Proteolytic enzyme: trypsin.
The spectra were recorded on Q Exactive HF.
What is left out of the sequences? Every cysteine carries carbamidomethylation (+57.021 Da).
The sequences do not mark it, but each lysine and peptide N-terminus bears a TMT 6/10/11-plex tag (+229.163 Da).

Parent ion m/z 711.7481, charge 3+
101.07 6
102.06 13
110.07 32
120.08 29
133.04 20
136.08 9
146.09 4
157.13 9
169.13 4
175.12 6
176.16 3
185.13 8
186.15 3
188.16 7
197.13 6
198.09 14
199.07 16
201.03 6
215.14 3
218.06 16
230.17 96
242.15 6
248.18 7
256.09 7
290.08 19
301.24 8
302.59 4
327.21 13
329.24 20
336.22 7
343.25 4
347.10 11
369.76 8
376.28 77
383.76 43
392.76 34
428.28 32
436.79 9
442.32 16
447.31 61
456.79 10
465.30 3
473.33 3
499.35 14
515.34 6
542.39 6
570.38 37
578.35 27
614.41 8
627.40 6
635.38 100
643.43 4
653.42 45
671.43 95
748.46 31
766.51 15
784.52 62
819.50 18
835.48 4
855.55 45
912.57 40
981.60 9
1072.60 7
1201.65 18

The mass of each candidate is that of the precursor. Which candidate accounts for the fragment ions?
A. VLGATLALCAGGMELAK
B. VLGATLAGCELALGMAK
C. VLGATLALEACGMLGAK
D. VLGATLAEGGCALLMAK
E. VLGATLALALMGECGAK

Choice B, VLGATLAGCELALGMAK. Looking at matched b and y ions, we get 9 for A, 16 for B, 10 for C, 10 for D and 9 for E.

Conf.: high, 99%
Assignments: 102.06 [E immonium], 133.04 [C(cam) immonium], 157.13 [LA-CO internal], 185.13 [LA internal], 197.13 [TL-H2O internal], 215.14 [TL internal], 218.06 [GC internal], 230.17 [intact tag], 242.15 [LGA internal], 290.08 [CE internal], 301.24 [a(1)], 329.24 [b(1)], 347.10 [GCE internal], 376.28 [y(1)], 442.32 [b(2)], 447.31 [y(2)], 499.35 [b(3)], 542.39 [a(4)], 570.38 [b(4)], 578.35 [y(3)], 635.38 [y(4)], 643.43 [a(5)], 653.42 [b(5)-H2O], 671.43 [b(5)], 748.46 [y(5)], 766.51 [b(6)-H2O], 784.52 [b(6)], 819.50 [y(6)], 855.55 [b(7)], 912.57 [b(8)], 1072.60 [b(9)], 1201.65 [b(10)]